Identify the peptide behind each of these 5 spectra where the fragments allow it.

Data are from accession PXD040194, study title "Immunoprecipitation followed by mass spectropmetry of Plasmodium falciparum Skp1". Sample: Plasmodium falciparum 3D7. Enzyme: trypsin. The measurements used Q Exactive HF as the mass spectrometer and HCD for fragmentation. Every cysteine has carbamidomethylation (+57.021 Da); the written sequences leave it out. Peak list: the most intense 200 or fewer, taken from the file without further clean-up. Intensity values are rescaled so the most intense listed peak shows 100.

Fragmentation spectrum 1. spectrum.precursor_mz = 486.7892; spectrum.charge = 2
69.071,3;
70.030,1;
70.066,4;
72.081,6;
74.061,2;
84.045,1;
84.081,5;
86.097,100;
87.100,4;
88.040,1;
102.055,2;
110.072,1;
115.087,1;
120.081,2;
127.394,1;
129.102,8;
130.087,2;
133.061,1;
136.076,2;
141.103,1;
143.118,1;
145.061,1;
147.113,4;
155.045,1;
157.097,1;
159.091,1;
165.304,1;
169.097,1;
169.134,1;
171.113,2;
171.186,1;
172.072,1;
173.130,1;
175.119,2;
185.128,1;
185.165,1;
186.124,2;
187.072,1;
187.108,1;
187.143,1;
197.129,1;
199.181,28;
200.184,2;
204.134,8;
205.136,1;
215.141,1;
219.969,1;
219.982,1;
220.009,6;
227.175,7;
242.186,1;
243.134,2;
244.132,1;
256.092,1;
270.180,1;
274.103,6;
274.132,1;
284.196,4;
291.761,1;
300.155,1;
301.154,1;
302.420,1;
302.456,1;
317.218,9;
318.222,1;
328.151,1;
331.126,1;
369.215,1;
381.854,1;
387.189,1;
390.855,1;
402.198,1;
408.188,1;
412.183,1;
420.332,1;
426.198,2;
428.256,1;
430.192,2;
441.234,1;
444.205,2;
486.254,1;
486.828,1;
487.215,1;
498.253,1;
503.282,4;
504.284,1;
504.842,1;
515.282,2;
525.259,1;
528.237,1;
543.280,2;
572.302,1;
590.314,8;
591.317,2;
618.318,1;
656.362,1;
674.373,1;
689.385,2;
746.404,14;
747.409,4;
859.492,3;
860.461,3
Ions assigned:
imm(V) 72.08
imm(T) 74.06
imm(E-H2O) 84.05
imm(K-NH3) 84.08
imm(L/I) 86.10
imm(L/I) 13C 87.10
imm(E) 102.06
y1-H2O+ 129.10
y1-NH3+ 130.09
y1+ 147.11
int(VG) 157.10
y2-H2O+ 186.12
y2-NH3+ 187.11
a2+ 199.18
a2+ 13C 200.18
y2+ 204.13
y2+ 13C 205.14
b2+ 227.18
y7+ 746.40
y7+ 13C 747.41
y8+ 859.49
Best match: IIVETNVGK
Confidence: very weak, 20%
Other contenders: K[Formyl]LADISLGK, very weak, 15%; [Formyl]-KLADISLGK, very weak, 5%

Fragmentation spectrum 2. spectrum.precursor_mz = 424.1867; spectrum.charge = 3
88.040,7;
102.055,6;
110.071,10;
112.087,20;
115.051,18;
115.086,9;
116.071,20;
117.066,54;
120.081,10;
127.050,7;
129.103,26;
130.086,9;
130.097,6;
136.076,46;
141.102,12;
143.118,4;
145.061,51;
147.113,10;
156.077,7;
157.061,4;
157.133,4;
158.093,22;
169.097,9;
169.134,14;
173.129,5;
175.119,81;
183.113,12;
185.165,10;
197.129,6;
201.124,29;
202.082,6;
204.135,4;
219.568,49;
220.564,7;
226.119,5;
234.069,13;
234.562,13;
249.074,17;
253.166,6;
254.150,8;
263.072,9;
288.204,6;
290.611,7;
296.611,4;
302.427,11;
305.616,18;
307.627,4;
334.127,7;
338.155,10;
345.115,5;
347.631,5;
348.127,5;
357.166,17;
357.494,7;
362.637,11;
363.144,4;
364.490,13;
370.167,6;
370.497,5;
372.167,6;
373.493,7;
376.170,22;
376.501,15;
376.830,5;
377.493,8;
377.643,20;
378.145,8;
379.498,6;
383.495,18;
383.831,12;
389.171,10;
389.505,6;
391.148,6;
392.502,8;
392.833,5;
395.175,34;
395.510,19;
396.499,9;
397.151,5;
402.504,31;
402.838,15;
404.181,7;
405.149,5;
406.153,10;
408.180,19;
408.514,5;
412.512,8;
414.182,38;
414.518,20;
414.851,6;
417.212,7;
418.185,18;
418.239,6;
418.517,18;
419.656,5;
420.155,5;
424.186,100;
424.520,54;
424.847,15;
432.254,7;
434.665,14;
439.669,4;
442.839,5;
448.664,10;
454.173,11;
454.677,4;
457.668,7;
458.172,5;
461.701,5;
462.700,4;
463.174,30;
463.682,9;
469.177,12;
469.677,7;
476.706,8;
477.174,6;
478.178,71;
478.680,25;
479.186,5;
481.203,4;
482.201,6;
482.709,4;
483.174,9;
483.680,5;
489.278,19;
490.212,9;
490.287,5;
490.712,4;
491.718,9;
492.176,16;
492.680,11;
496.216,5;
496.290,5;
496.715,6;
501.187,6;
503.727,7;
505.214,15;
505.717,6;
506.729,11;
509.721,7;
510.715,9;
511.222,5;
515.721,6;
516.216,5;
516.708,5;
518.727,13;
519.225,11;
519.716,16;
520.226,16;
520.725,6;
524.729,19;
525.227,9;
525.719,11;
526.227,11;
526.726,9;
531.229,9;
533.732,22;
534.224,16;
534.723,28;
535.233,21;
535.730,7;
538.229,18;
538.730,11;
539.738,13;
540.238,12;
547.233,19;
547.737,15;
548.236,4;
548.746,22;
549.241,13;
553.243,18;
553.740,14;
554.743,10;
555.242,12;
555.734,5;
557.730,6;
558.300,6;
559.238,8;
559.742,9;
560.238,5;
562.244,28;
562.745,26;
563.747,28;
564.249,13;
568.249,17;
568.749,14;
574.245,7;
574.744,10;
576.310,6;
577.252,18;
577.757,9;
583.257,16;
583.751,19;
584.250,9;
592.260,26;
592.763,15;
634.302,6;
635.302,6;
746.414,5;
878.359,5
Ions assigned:
imm(H) 110.07
imm(R-NH3) 112.09
imm(F) 120.08
y1-NH3+ 158.09
y1+ 175.12
b2+ 202.08
y10+++ 395.18
y10+++ 13C 395.51
p-H2O+++ 418.19
p-NH3+++ 418.52
p+++ 424.19
p+++ 13C 424.52
b8++ 448.66
y8++ 491.72
b9++ 505.21
b9++ 13C 505.72
y9++ 535.23
y9++ 13C 535.73
y10-H2O++ 583.26
y10-NH3++ 583.75
y10-NH3++ 13C 584.25
y10++ 592.26
y10++ 13C 592.76
Best match: SNSDLHGFLSR with a calcium ion in place of two protons (+37.947 Da); the site is not settled
Confidence: weak, 40%
Other contenders: SNSNYDTNIDK, very weak, 20%
Different peptides fit this precursor.

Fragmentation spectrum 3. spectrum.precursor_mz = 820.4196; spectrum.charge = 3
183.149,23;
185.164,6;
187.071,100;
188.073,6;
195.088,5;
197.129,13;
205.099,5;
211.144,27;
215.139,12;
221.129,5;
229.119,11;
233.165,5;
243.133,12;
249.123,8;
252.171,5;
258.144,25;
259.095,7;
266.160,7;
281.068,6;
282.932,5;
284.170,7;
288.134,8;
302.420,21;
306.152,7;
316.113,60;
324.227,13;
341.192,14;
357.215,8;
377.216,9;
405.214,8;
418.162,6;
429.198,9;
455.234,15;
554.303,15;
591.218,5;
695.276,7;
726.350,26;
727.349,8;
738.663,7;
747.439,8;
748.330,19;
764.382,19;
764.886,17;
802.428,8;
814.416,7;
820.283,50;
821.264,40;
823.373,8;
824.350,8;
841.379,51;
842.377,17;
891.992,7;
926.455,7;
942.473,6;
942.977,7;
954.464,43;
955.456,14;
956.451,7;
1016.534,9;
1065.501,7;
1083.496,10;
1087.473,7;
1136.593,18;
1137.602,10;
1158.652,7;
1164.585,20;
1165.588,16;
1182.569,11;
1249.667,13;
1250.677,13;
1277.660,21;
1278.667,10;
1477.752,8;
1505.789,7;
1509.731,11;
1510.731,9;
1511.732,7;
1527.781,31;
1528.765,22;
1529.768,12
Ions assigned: none made
Best match: unknown

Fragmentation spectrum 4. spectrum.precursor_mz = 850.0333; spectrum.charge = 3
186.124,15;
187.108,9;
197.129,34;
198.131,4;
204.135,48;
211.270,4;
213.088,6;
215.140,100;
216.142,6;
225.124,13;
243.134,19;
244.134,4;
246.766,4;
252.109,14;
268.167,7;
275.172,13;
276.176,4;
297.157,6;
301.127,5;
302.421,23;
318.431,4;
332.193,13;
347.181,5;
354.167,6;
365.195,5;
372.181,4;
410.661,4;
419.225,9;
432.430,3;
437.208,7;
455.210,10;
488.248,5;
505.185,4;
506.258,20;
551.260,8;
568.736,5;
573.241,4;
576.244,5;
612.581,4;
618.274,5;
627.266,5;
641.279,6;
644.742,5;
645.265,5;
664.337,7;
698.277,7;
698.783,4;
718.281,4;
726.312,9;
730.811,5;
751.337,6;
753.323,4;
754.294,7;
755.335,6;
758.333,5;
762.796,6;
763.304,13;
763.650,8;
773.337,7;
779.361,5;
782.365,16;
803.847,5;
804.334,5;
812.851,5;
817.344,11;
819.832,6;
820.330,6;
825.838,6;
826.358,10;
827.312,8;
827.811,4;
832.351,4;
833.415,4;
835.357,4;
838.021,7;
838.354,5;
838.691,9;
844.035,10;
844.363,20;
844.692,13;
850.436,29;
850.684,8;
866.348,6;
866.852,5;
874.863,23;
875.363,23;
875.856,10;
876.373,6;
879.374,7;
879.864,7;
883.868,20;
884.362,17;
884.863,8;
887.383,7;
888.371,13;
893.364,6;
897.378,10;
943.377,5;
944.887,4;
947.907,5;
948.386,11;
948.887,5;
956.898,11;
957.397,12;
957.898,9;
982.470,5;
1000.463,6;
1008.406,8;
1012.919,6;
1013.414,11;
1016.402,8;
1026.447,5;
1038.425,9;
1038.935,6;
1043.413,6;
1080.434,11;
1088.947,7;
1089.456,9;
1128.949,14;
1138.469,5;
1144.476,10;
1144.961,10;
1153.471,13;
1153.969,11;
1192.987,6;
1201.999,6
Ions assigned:
y2-H2O+ 186.12
y2-NH3+ 187.11
y2+ 204.14
a2+ 215.14
a2+ 13C 216.14
b2-H2O+ 225.12
b2+ 243.13
int(HN) 252.11
y3+ 275.17
y3+ 13C 276.18
int(YH) 301.13
y4+ 332.19
b3-H2O+ 354.17
int(HNL) 365.20
b3+ 372.18
y5+ 419.23
b4-H2O+ 455.21
y6-H2O+ 488.25
y6+ 506.26
y11-H2O++ 568.74
b5-H2O+ 618.27
y14++ 718.28
y20+++ 726.31
b13-NH3++ 753.32
b6-H2O+ 755.34
b6+ 773.34
y8+ 782.37
b14-H2O++ 817.34
b14++ 826.36
p-H2O+++ 844.04
p-NH3+++ 844.36
p-NH3+++ 13C 844.69
b15-H2O++ 874.86
b15-H2O++ 13C 875.36
y9-H2O+ 879.37
y17-NH3++ 879.86
b15++ 883.87
b15++ 13C 884.36
b15++ 13C2 884.86
b7+ 887.38
y17++ 888.37
y9+ 897.38
y18-H2O++ 947.91
b16-H2O++ 948.39
b16-H2O++ 13C 948.89
y18++ 956.90
y18++ 13C 957.40
y18++ 13C2 957.90
b8-H2O+ 982.47
b8+ 1000.46
y10-H2O+ 1008.41
b17-H2O++ 1012.92
b17-NH3++ 1013.41
y10+ 1026.45
y19++ 1038.43
y19++ 13C 1038.94
y20-NH3++ 1080.43
y20++ 1088.95
y20++ 13C 1089.46
b20-NH3++ 1128.95
y21-H2O++ 1144.48
y21-NH3++ 1144.96
y21++ 1153.47
y21++ 13C 1153.97
b22-NH3++ 1192.99
Best match: EIETYHNLLEGGQEDFESSGAGK and a potassium ion in place of a proton (+37.956 Da), position not fixed by the fragments
Confidence: strong, 90%
Other contenders: -
Protein: Keratin, type I cytoskeletal 9 (KRT9, P35527)

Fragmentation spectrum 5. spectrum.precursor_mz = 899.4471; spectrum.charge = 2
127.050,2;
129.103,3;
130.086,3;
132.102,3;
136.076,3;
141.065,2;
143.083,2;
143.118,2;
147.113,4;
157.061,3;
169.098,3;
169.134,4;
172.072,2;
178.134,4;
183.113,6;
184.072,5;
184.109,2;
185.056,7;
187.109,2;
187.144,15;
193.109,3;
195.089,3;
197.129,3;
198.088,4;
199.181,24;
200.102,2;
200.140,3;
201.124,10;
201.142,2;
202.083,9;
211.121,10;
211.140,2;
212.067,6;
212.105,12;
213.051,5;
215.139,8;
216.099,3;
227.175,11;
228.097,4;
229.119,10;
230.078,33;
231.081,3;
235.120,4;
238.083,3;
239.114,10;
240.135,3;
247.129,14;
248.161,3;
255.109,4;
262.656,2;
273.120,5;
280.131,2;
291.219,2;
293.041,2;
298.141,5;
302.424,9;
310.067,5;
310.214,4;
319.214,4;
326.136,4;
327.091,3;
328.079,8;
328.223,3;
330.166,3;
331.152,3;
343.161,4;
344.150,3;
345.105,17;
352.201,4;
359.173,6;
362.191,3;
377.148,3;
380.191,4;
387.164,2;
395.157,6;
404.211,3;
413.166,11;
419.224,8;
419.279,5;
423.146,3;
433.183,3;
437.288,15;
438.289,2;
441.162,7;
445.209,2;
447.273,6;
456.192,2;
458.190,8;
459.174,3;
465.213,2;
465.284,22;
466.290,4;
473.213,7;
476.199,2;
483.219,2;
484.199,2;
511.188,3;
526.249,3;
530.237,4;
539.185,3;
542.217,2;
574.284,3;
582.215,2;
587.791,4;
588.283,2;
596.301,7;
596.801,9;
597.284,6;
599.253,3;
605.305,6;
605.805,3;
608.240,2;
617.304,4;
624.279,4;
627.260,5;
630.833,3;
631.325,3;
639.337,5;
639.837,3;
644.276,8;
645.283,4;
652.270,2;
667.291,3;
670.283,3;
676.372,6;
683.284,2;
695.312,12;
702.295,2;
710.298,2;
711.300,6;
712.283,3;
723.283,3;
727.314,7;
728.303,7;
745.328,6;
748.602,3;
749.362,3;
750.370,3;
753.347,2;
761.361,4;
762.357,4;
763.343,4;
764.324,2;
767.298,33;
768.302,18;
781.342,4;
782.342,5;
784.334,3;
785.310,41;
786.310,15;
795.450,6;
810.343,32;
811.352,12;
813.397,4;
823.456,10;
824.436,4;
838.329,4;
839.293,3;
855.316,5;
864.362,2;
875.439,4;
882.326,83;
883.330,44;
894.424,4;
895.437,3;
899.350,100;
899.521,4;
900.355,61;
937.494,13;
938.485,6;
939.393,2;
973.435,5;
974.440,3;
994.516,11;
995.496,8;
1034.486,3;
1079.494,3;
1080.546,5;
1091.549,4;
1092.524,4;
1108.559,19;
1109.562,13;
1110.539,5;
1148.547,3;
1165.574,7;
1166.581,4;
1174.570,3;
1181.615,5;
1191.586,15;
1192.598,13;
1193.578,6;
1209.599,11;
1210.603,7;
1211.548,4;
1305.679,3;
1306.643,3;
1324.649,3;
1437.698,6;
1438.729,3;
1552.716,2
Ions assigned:
y1+ 132.10
a2+ 199.18
b2+ 227.18
y2-H2O+ 229.12
y2+ 247.13
int(GNT-H2O) 255.11
int(GNT) 273.12
b3-H2O+ 310.21
b3+ 328.22
int(TLD) 330.17
y3-H2O+ 343.16
y3-NH3+ 344.15
int(DND) 345.11
int(ITH) 352.20
int(PNF) 359.17
int(NGNT) 387.16
int(NFNG) 433.18
a4+ 437.29
a4+ 13C 438.29
b4-H2O+ 447.27
y4-H2O+ 458.19
y4-NH3+ 459.17
b4+ 465.28
b4+ 13C 466.29
int(PNFN) 473.21
y4+ 476.20
int(PNFNG) 530.24
b11-H2O++ 596.30
b11-NH3++ 596.80
b11++ 605.31
b11++ 13C 605.81
int(PNFNGN) 644.28
int(PNFNGN) 13C 645.28
b6+ 676.37
y13-NH3++ 727.31
a7+ 795.45
b7+ 823.46
b8+ 937.49
b9+ 994.52
b10-NH3+ 1091.55
b10+ 1108.56
b10+ 13C 1109.56
a11+ 1181.62
b11-H2O+ 1191.59
b11-H2O+ 13C 1192.60
b11+ 1209.60
b11+ 13C 1210.60
b12-NH3+ 1305.68
b13+ 1437.70
Best match: IITHPNFNGNTLDNDI
Confidence: very strong, 99%
Other contenders: -
Mods: none
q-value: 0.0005
Protein: Trypsin (P00761)